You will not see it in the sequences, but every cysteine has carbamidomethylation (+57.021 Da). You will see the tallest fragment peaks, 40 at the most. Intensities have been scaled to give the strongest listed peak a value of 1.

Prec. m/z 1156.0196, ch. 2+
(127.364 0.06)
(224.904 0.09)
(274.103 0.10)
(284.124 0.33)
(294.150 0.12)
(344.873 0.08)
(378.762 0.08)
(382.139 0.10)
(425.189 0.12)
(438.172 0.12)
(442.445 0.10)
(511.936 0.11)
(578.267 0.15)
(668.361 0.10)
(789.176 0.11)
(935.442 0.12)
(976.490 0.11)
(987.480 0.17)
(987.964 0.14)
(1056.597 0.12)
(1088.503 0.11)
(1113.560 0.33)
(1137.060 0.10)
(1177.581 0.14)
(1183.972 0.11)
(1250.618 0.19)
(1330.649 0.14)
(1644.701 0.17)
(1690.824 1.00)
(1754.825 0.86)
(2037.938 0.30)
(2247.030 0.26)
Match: TGDPADPNTQHGPQIDELMM[Oxidation]K (confidence 85%) / TGDPADPNTQHGPQIDELM[Oxidation]MK (confidence 5%)
PTMs: oxidation on M20; Theoretical neutral mass: 2310.0256 Da; Error: -0.4 ppm; Bond coverage: 5 of 20; Protein: Retinal dehydrogenase 1-like (LOC113500921, A0A7E5WB64); Protein's organism: Trichoplusia ni; Stretches of unproven order: T1-D3, P4-A5, P7-L18, M20-K21
Ions assigned for the first candidate:
274.103 b3+
284.124 internal-DPA
294.150 y2+
425.189 y3+
578.267 internal-PNTQH
935.442 y16++
1113.560 y10-CH4SO+
1250.618 y11-CH4SO+
1690.824 y15-CH4SO+
1754.825 y15+
2037.938 y18+

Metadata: The study's record names Spodoptera frugiperda and Trichoplusia ni. Recorded for this sample: strain: High Five; material: cells; extract: tryptic peptides, high pH reversed-phase prefractionated; method: MaxQuant Andromeda peak list, HCD FTMS. Digestion was done with trypsin. Charge deconvolution was applied to those fragments whose charge was readable.